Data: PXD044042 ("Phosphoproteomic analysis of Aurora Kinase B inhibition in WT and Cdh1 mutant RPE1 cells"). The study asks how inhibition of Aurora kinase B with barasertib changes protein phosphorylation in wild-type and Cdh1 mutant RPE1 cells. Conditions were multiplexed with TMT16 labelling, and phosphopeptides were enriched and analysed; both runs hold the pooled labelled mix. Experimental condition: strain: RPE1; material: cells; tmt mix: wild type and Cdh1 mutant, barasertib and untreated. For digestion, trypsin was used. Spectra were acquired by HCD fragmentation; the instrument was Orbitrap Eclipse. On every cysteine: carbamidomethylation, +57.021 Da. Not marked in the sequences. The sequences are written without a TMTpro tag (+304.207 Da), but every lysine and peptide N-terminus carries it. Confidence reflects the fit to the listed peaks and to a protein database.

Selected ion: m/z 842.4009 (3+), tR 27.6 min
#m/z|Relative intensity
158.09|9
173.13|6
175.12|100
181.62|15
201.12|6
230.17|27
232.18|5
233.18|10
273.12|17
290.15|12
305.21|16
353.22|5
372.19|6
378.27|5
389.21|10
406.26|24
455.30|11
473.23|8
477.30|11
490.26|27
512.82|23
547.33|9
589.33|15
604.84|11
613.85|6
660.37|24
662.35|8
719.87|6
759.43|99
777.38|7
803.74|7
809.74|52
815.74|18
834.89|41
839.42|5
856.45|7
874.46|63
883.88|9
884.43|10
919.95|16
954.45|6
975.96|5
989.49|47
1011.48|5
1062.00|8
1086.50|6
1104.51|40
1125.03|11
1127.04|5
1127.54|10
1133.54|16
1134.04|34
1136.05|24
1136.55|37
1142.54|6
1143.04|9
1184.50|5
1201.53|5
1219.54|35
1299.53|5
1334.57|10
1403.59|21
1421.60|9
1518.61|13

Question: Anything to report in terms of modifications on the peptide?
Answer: Yes. Mods: phosphorylation on S5.

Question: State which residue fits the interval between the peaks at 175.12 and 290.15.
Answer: Between the peaks lies a gap of 115.03, matching aspartate (D), for which the residue mass is 115.03.

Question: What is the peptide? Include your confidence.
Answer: {"TAKDS[Phospho]DDDDDVAVTVDR": 0.99}

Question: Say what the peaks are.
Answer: y1 = 175.12 | y7 = 759.43 | y8 = 874.46 | precursor-H3PO4³⁺ = 809.74 | y9 = 989.49 | b10-H3PO4²⁺ = 834.89 | y10 = 1104.51 | y11 = 1219.54 | y4 = 490.26 | y6 = 660.37 | b1 = 406.26 | b4²⁺ = 512.82 | y13-H3PO4 = 1403.59 | y2-NH3 = 273.12 | whole tag = 305.21 | b12-H3PO4²⁺ = 919.95 | y5 = 589.33 | y14-H3PO4 = 1518.61 | y2 = 290.15 | b3²⁺ = 455.30 | b6-H3PO4²⁺ = 604.84 | b2 = 477.30 | b16-H3PO4²⁺ iso1 = 1127.54 | y3 = 389.21 | y12 = 1334.57 | b11-H3PO4²⁺ = 884.43 | b10²⁺ = 883.88 | y1-NH3 = 158.09 | b5-H3PO4²⁺ = 547.33 | b7-H3PO4²⁺ = 662.35 | y4-NH3 = 473.23 | y8-H2O = 856.45 | b9-H3PO4²⁺ = 777.38 | int. VT-CO = 173.13 | b8-H3PO4²⁺ = 719.87 | y3-NH3 = 372.19 | int. VT = 201.12 | y10-H2O = 1086.50 | y16-H3PO4²⁺ = 1011.48 | b16-H3PO4²⁺ = 1127.04 | y15-H3PO4²⁺ = 975.96 | y11-H2O = 1201.53 | a1 = 378.27

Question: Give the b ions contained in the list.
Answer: b1, b2, b3, b4 and b10.

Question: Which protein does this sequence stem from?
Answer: Syntaxin-1A (STX1A, Q16623), residues 10 to 26.

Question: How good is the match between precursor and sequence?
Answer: Theoretical m/z = 842.4015, thus error = -0.7 ppm.

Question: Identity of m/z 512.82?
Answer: m/z 512.82 is identified as b4²⁺, representing the first 4 residues (TAKD), charge 2+.